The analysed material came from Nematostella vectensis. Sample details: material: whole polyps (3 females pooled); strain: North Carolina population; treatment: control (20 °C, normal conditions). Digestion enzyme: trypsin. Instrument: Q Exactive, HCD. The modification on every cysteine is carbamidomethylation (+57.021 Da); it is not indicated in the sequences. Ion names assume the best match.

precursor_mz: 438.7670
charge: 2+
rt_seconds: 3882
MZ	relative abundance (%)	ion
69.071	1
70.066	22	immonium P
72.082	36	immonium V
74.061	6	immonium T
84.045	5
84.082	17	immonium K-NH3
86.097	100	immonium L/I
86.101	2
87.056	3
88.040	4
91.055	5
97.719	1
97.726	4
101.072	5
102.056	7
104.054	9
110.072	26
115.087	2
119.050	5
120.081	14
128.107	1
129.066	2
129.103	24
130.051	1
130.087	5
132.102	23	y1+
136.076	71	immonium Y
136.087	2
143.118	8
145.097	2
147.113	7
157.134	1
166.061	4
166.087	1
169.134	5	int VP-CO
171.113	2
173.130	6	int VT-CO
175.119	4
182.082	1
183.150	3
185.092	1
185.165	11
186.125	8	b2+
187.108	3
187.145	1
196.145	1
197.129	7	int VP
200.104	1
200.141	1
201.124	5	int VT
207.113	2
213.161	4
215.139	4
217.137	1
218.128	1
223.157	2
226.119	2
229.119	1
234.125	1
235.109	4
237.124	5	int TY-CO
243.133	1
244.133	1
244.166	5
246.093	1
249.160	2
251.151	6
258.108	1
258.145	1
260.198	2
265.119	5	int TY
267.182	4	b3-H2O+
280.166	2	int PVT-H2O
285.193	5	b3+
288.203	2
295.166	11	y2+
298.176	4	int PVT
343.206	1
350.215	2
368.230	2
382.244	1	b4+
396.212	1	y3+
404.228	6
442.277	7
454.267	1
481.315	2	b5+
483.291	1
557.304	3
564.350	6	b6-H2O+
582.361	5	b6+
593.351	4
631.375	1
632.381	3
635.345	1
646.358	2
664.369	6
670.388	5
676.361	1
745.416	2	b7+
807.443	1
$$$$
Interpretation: GKVPVTYL - favoured, 65%